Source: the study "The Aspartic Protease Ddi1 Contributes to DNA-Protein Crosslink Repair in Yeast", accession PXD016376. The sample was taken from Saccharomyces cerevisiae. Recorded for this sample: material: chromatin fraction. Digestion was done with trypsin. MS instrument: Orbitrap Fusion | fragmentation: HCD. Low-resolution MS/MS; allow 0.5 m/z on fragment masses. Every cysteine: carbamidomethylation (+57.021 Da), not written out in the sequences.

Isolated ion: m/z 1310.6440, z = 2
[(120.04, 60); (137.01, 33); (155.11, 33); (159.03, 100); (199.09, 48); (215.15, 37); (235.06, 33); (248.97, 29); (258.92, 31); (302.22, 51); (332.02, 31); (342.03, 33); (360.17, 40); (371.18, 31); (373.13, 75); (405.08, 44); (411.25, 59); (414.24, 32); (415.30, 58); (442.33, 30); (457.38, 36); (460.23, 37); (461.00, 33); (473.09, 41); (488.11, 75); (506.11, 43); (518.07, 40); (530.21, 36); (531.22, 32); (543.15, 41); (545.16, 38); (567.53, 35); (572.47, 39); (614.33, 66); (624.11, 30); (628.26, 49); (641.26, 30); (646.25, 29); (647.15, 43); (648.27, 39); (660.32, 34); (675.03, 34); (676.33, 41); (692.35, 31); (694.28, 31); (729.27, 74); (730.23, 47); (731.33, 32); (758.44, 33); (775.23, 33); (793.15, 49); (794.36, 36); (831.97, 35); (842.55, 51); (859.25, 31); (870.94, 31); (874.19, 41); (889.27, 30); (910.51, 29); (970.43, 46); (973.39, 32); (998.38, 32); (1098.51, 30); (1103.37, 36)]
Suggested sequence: EFNDWTTNLSNLSQQLDAQIFK[+8.0142]
Chance of being right: 99%
Alternative assignments: none found
Modifications: a heavy SILAC label on K22
Chemical formula: C110[13C]6H174N28[15N]2O39
Calculated monoisotopic mass: 2619.2696 Da
Precursor error: +1.5 ppm
Intensity explained: 39%
Backbone bonds with an ion: 12 of 21
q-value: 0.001
From protein: Uncharacterized protein YGR130C (YGR130C, P53278)
Peaks accounted for: W immonium 159.03, b3-H2O 373.13, b4-H2O 488.11, y6 729.27, y5 614.33, F immonium 120.04, y3 415.30, y2 302.22, y7 842.55, b6 793.15, y8 970.43, b4 506.11, y4 543.15, b9-H2O 1103.37, y1-H2O 137.01, b6-H2O 775.23, y1 155.11, b5 692.35, y9 1098.51, a2 248.97